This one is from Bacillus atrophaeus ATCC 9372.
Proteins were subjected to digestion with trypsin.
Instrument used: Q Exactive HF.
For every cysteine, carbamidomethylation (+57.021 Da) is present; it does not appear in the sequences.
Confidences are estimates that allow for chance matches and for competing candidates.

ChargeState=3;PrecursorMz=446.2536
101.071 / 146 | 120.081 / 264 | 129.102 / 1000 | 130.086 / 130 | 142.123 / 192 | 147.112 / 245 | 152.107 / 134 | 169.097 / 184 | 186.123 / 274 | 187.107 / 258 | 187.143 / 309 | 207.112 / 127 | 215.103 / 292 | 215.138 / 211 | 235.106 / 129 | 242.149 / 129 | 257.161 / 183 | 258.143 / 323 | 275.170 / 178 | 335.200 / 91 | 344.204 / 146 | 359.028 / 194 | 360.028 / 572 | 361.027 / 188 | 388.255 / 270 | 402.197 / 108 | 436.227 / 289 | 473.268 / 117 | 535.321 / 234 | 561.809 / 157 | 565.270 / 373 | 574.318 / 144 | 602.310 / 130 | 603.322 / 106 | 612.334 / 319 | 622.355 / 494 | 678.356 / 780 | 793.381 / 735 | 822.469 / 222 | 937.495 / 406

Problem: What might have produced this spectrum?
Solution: LTGKDSLSFLQK
Match probability: 0.99
Close rivals: none found

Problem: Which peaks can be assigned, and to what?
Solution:
* 147.112 = y1+
* 275.170 = y2+
* 388.255 = y3+
* 535.321 = y4+
* 622.355 = y5+
* 822.469 = y7+
* 937.495 = y8+
* 561.809 = y10++
* 612.334 = y11++
* 215.138 = b2+
* 258.143 = b5++
* 602.310 = b6+
* 129.102 = y1-H2O+
* 130.086 = y1-NH3+
* 257.161 = y2-H2O+
* 603.322 = y11-H2O++
* 187.143 = a2+
* 574.318 = a6+
* 402.197 = int(TGKD)
* 101.071 = immonium Q
* 120.081 = immonium F
Probable co-eluting peptide: VDLENFR/2 at m/z 446.73, with b2+ 215.103, y3+ 436.227, y4+ 565.270, y5+ 678.356, y6+ 793.381